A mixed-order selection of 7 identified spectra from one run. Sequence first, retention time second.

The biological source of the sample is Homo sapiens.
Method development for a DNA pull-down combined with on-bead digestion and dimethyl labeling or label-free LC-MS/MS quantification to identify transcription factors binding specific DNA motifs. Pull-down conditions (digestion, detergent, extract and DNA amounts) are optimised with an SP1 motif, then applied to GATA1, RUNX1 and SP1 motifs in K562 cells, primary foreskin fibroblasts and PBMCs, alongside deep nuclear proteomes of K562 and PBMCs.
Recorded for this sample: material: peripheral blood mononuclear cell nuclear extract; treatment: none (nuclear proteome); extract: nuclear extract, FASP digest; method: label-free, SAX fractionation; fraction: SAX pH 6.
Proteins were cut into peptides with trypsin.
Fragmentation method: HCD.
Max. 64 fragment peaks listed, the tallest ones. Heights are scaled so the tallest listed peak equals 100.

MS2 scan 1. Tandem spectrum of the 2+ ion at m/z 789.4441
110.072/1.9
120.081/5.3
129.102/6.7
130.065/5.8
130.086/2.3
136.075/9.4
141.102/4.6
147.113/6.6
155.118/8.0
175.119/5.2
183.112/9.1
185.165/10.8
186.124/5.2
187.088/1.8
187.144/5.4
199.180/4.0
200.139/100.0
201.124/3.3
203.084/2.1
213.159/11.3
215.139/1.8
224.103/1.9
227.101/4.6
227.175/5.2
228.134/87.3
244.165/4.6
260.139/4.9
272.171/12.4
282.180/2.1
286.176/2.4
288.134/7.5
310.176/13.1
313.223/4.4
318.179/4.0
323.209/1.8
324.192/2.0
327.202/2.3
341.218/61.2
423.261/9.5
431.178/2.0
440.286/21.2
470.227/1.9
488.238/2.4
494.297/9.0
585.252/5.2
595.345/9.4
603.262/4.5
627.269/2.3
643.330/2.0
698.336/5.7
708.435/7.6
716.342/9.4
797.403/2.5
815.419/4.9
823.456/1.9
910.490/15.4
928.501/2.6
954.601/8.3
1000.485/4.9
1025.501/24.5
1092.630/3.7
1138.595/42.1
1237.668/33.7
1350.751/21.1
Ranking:
#1 NIIVLDSDITAIYK | 99%
Peaks accounted for: y1+ +K 147.113; y2+ +Y 310.176; y3+ +I 423.261; y4+ +A 494.297; y5+ +T 595.345; y6+ +I 708.435; y7+ +D 823.456; y8+ +S 910.490; y10+ +LD 1138.595; y11+ +V 1237.668; y12+ +I 1350.751; b2+ +NI 228.134; b3+ +I 341.218; b4+ +V 440.286; y1-H2O+ 129.102; y1-NH3+ 130.086; b3-H2O+ 323.209; b3-NH3+ 324.192; a2+ 200.139; a3+ 313.223; int(IV-CO) 185.165; int(IT-CO) 187.144; int(II-CO) 199.180; int(IV) 213.159; int(IT) 215.139; int(II) 227.175; int(ITA) 286.176; int(LDSD) 431.178; immonium Y 136.075
Recorded at 220.9 min

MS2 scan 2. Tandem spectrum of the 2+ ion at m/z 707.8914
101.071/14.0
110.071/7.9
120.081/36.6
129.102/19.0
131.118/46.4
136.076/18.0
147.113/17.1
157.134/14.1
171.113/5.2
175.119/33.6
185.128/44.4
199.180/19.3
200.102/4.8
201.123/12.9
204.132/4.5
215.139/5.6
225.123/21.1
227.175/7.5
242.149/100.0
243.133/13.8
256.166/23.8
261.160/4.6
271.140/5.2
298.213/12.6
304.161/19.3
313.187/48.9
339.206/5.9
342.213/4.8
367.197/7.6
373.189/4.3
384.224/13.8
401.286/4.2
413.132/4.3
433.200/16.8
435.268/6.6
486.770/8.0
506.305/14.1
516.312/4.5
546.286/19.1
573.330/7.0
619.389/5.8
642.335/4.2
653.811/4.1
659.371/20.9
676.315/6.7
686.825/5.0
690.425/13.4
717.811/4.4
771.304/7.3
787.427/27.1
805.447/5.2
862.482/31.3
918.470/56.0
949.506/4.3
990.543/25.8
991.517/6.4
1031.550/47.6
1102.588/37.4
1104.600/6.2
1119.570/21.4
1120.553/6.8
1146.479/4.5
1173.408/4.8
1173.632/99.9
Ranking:
#1 LQAALMQILEER | 99%
Peaks accounted for: y1+ +R 175.119; y2+ +E 304.161; y3+ +E 433.200; y4+ +L 546.286; y5+ +I 659.371; y6+ +Q 787.427; y7+ +M 918.470; y8+ +L 1031.550; y9+ +A 1102.588; y10+ +A 1173.632; b2+ +LQ 242.149; b3+ +A 313.187; b4+ +A 384.224; b2-NH3+ 225.123; b4-NH3+ 367.197; int(AL-CO) 157.134; int(AL) 185.128; int(IL-CO) 199.180; int(QA) 200.102; int(LE-CO) 215.139; int(IL) 227.175; int(LE) 243.133; int(AAL) 256.166; int(QAA) 271.140; int(LMQ) 373.189; immonium Q 101.071
Recorded at 219.1 min

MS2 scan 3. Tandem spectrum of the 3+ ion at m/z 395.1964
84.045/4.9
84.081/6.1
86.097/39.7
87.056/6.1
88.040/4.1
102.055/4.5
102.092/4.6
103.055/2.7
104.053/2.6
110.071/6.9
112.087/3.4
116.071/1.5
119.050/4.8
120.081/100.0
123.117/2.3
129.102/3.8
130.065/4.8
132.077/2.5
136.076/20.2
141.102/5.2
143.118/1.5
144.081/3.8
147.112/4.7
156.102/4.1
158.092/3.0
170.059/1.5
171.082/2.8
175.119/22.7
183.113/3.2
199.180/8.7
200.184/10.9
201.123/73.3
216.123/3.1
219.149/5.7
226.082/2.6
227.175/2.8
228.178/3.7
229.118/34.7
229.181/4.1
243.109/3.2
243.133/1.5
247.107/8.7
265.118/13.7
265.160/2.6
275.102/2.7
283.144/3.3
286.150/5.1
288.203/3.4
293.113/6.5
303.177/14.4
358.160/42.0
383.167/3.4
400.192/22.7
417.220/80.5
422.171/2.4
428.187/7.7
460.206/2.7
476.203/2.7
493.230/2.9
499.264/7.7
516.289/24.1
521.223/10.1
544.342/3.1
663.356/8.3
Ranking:
#1 DIEYFVNQR | 99%
Peaks accounted for: y1+ +R 175.119; y2+ +Q 303.177; y3+ +N 417.220; y4+ +V 516.289; y5+ +F 663.356; b2+ +DI 229.118; b3+ +E 358.160; b4+ +Y 521.223; y1-NH3+ 158.092; y2-NH3+ 286.150; y3-NH3+ 400.192; y4-NH3+ 499.264; a1+ 88.040; a2+ 201.123; a4+ 493.230; int(NQ) 243.109; int(IE) 243.133; int(EY-CO) 265.118; int(EY-H2O) 275.102; int(EY) 293.113; immonium E-H2O 84.045; immonium L/I 86.097; immonium N 87.056; immonium E 102.055; immonium R-NH3 112.087; immonium F 120.081; immonium Y 136.076
Recorded at 112.0 min

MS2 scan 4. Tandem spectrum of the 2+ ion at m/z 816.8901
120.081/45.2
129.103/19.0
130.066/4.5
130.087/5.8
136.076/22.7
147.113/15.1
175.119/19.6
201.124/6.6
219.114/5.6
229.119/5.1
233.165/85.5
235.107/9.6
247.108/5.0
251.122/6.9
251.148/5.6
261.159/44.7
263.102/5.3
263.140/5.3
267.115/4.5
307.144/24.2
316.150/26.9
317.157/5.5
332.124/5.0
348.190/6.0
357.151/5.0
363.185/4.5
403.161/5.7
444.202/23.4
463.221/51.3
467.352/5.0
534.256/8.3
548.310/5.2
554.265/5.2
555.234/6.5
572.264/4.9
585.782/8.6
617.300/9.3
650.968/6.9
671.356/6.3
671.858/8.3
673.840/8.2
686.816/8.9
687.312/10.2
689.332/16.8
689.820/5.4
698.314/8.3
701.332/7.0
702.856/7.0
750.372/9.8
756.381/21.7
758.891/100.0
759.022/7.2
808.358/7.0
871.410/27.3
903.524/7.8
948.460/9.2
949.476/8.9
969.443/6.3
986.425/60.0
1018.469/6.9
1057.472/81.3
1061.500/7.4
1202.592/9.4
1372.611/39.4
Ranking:
#1 FISDIAN[Deamidated]DALQHC[Carbamidomethyl]K | 99%
Peaks accounted for: y1+ +K 147.113; y2+ +C[Carbamidomethyl] 307.144; y3+ +H 444.202; y4+ +Q 572.264; y6+ +AL 756.381; y7+ +D 871.410; y8+ +N[Deamidated] 986.425; y9+ +A 1057.472; y10++ +I 585.782; y12+ +SD 1372.611; y12++ 686.816; b2+ +FI 261.159; b3+ +S 348.190; b4+ +D 463.221; b10+ 1061.500; y1-H2O+ 129.103; y1-NH3+ 130.087; y4-NH3+ 555.234; a2+ 233.165; int(IS) 201.124; int(DI) 229.119; int(ISD) 316.150; immonium F 120.081; y12++ isotope 687.312
Recorded at 93.4 min

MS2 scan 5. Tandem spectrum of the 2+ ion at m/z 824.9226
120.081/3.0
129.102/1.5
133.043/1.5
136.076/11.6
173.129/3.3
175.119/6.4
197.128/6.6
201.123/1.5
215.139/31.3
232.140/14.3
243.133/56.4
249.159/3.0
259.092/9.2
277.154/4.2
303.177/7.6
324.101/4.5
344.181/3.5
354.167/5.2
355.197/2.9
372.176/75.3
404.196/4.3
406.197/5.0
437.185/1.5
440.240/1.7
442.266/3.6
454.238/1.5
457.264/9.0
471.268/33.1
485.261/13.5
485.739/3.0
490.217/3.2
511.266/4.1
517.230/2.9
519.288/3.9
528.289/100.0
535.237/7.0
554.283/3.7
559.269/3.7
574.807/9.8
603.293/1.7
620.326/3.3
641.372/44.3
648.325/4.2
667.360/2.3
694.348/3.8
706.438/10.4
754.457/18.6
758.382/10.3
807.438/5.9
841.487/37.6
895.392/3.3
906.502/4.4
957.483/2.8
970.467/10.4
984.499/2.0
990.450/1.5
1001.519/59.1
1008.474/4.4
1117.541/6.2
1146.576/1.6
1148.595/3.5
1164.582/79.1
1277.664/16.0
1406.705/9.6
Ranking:
#1 LEEIYC[Carbamidomethyl]SLLGPAAGR | 99%
Peaks accounted for: y1+ +R 175.119; y2+ +G 232.140; y3+ +A 303.177; y5+ +PA 471.268; y6+ +G 528.289; y7+ +L 641.372; y8+ +L 754.457; y9+ +S 841.487; y10+ +C[Carbamidomethyl] 1001.519; y11+ +Y 1164.582; y12+ +I 1277.664; y13+ +E 1406.705; b2+ +LE 243.133; b3+ +E 372.176; b4+ +I 485.261; b5+ +Y 648.325; b7+ +C[Carbamidomethyl]S 895.392; b8+ +L 1008.474; y5-NH3+ 454.238; y6-NH3+ 511.266; y10-NH3+ 984.499; y11-H2O+ 1146.576; b3-H2O+ 354.167; b8-H2O+ 990.450; a2+ 215.139; a3+ 344.181; a4+ 457.264; a5+ 620.326; int(SL-CO) 173.129; int(SL) 201.123; int(IY-CO) 249.159; int(EE) 259.092; int(IY) 277.154; int(YC[Carbamidomethyl]) 324.101; int(EIY) 406.197; int(IYC[Carbamidomethyl]) 437.185; int(EEIY) 535.237; immonium C(cam) 133.043; immonium Y 136.076
Recorded at 185.6 min

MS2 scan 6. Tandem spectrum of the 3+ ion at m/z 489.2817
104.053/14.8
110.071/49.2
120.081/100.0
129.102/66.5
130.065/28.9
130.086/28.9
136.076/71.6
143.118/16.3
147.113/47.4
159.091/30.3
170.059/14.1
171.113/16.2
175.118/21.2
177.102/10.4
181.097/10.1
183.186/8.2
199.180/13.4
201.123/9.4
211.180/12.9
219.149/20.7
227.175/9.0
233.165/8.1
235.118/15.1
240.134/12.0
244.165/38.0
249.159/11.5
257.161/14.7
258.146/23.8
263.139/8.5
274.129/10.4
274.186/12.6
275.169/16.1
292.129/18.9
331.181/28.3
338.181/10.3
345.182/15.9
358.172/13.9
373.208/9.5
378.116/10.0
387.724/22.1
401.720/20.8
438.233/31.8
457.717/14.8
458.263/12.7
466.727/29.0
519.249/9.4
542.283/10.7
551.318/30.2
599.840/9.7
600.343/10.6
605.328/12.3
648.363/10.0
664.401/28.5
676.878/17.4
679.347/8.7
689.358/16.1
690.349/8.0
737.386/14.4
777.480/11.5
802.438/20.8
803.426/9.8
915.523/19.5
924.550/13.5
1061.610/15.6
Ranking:
#1 LGPHHFLLLYQK | 99%
Peaks accounted for: y1+ +K 147.113; y2+ +Q 275.169; y3+ +Y 438.233; y4+ +L 551.318; y5+ +L 664.401; y6+ +L 777.480; y7+ +F 924.550; y8+ +H 1061.610; y9++ +H 599.840; y10++ +P 648.363; y11++ +G 676.878; b2+ +LG 171.113; b5+ +PHH 542.283; b6+ +F 689.358; b6++ 345.182; b7+ +L 802.438; b7++ 401.720; b8+ +L 915.523; b8++ 458.263; y1-H2O+ 129.102; y1-NH3+ 130.086; y2-H2O+ 257.161; y2-NH3+ 258.146; a2+ 143.118; int(LL-CO) 199.180; int(LL) 227.175; int(PH) 235.118; int(YQ) 292.129; int(PHHF) 519.249; immonium H 110.071; immonium F 120.081; immonium Y 136.076; y9++ isotope 600.343
Recorded at 113.8 min

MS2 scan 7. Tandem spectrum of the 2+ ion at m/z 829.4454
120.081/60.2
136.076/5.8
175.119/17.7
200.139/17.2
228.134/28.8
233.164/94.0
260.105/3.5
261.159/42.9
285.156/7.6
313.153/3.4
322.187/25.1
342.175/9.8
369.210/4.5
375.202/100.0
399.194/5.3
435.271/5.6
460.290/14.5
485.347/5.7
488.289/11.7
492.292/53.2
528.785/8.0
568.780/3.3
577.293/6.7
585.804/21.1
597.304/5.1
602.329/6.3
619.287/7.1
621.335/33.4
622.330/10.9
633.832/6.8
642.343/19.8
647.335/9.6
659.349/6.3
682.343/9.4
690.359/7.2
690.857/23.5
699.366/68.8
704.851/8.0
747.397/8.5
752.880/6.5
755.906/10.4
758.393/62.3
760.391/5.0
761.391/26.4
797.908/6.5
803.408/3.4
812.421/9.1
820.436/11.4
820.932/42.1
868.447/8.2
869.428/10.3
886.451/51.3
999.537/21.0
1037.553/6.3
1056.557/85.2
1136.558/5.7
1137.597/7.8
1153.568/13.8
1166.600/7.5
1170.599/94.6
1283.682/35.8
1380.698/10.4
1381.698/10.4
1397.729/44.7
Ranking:
#1 FINLNGLQHEGIFR | 99%
Peaks accounted for: y1+ +R 175.119; y2+ +F 322.187; y3+ +I 435.271; y4+ +G 492.292; y5+ +E 621.335; y6+ +H 758.393; y7+ +Q 886.451; y8+ +L 999.537; y9+ +G 1056.557; y9++ 528.785; y10+ +N 1170.599; y10++ 585.804; y11+ +L 1283.682; y11++ 642.343; y12+ +N 1397.729; y12++ 699.366; y13++ +I 755.906; b2+ +FI 261.159; b3+ +N 375.202; b4+ +L 488.289; b5+ +N 602.329; b6+ +G 659.349; b9+ +LQH 1037.553; b10+ +E 1166.600; y7-H2O+ 868.447; y7-NH3+ 869.428; y10-NH3+ 1153.568; y10-NH3++ 577.293; y11-NH3++ 633.832; y12-NH3+ 1380.698; y12-H2O++ 690.359; y12-NH3++ 690.857; y13-NH3++ 747.397; a2+ 233.164; a4+ 460.290; p-H2O++ 820.436; p-NH3++ 820.932; int(IN-CO) 200.139; int(IN) 228.134; int(LNG) 285.156; int(NLN) 342.175; immonium F 120.081; y12-NH3+ isotope 1381.698
Recorded at 184.7 min